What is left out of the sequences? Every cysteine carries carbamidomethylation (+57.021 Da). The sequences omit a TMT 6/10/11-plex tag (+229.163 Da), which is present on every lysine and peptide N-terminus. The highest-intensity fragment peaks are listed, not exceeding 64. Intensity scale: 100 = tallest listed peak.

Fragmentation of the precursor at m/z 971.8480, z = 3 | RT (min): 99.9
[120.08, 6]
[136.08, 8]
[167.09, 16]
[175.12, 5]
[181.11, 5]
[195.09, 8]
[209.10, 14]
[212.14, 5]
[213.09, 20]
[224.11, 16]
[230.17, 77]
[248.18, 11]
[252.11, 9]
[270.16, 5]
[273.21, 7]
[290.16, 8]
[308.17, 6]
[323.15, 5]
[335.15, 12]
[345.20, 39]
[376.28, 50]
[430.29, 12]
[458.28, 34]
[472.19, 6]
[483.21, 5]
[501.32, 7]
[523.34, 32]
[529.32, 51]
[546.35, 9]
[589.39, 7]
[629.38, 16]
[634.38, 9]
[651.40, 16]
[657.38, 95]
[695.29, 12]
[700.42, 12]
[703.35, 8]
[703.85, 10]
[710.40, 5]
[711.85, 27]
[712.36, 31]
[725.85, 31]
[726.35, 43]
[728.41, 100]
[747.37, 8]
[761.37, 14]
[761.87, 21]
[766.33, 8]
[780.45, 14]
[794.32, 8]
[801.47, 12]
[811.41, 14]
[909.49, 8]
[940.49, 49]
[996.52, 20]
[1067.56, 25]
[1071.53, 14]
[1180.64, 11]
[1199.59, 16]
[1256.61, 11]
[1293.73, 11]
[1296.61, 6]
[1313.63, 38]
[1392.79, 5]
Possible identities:
  DLAQAPDMQGGHAVLIASEEQFK [high]
Mods: only the fixed ones; Elemental formula: C122[13C]8H207N31[15N]2O40S; Precursor error: +3.9 ppm; Bonds covered: 21 of 22; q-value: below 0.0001; Protein's organism: Mus musculus; Precursor neutral mass: 2912.522 Da; Residues whose order the peaks leave open: P6-D7
Identified fragments: immonium F = 120.08, GH-CO internal = 167.09, HA-CO internal = 181.11, GH internal = 195.09, HA internal = 209.10, PD internal = 213.09, intact tag = 230.17, GGH internal = 252.11, HAV internal = 308.17, GGHA internal = 323.15, b_1 = 345.20, y_1 = 376.28, a_2 = 430.29, b_2 = 458.28, PDMQ internal = 472.19, a_3 = 501.32, y_2 = 523.34, b_3 = 529.32, a_4 = 629.38, y_3-NH3 = 634.38, y_3 = 651.40, b_4 = 657.38, a_5 = 700.42, b_5-H2O = 710.40, b_12++ = 725.85, b_12++ iso1 = 726.35, b_5 = 728.41, b_13++ = 761.37, b_13++ iso1 = 761.87, y_4 = 780.45, y_5 = 909.49, b_7 = 940.49, y_6 = 996.52, y_7 = 1067.56, b_8 = 1071.53, y_8 = 1180.64, b_9 = 1199.59, b_10 = 1256.61, y_9 = 1293.73, b_11-NH3 = 1296.61, b_11 = 1313.63, y_10 = 1392.79

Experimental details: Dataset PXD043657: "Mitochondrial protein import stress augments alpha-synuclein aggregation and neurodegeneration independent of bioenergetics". Sample species: Mus musculus. Sample conditions: material: spinal cord, Triton X-100 insoluble fraction; extract: 0.5% Triton X-100 insoluble fraction. Digested with trypsin. Acquisition was done on Orbitrap Fusion Lumos.